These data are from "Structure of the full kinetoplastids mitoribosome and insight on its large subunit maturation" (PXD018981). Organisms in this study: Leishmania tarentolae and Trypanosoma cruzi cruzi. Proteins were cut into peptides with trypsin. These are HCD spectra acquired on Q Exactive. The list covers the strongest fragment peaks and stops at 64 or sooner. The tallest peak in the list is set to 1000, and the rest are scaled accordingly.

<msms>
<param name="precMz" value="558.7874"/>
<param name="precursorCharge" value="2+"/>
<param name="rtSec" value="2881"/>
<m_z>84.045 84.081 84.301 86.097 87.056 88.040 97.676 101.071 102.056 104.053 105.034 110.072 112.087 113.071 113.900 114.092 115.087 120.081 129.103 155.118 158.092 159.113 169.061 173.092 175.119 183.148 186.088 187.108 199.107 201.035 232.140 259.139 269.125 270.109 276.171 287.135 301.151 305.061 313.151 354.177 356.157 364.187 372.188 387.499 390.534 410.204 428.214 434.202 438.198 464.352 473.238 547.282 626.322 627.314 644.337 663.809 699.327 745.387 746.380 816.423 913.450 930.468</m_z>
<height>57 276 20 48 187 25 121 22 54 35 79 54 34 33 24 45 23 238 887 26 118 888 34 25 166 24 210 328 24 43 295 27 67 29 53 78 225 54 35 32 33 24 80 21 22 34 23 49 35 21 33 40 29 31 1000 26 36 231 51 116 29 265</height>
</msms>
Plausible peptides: {"SVNATPLSDGR": "99%"}
Modified residues: none
Elemental formula: C45H77N15O18
Calculated monoisotopic mass: 1115.5571 Da
Matched intensity: 64%
Source protein: Uncharacterized protein (LtaPh_3522700, A0A640KYY4)
Protein's organism: Leishmania tarentolae
Order not shown by the fragments: S1-V2, S8-D9
Peak annotations: imm L/I at 86.097, imm N at 87.056, imm D at 88.040, imm R-17 at 112.087, y1-17 at 158.092, a2 at 159.113, int(AT) at 173.092, y1 at 175.119, int(NA) at 186.088, b2 at 187.108, int(TP) at 199.107, y2 at 232.140, int(NAT-18) at 269.125, int(NAT) at 287.135, b3 at 301.151, b4-18 at 354.177, y7-18^2+ at 364.187, b4 at 372.188, y4 at 434.202, b5 at 473.238, y5 at 547.282, y6-18 at 626.322, y6-17 at 627.314, y6 at 644.337, y7 at 745.387, y8 at 816.423, y9 at 930.468